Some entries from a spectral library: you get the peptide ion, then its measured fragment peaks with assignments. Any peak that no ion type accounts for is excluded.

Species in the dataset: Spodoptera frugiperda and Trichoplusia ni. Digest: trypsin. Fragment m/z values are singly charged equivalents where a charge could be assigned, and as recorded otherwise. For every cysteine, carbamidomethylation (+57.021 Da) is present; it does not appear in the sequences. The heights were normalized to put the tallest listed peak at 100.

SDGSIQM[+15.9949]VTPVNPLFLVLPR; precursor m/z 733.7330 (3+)
120.081	4	imm(F)
175.119	5	y1
183.149	12	int. PL-CO
203.067	3	b2
211.144	5	int. PL
255.145	6	y2-NH3
272.172	6	y2
311.172	22	int. PVN
347.120	4	b4
385.256	12	y3
412.219	4	int. TPVN
484.329	25	y4
597.409	38	y5
744.477	100	y6
834.370	4	b8
857.561	5	y7
917.401	13	b9-H2O
935.417	12	b9
954.614	69	y8
1068.647	19	y9
1131.543	4	b11
1245.587	17	b12
Assignment confidence: 0.99

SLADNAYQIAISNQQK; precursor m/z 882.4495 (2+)
147.113	8	y1
173.129	64	a2
201.124	28	b2
230.079	9	int. DN
254.151	8	b3-H2O
292.131	9	int. YQ
301.115	10	int. ADN
369.182	10	b4-H2O
372.153	8	int. ADNA
386.206	10	y3-NH3
403.229	9	y3
484.207	30	b5-NH3
517.271	24	y4
554.264	11	b6-H2O
555.247	13	b6-NH3
572.274	29	b6
604.306	100	y5
717.396	54	y6
788.426	85	y7
901.518	66	y8
1012.547	27	y9-NH3
1029.575	48	y9
1192.627	83	y10
1263.662	14	y11
Assignment confidence: 0.99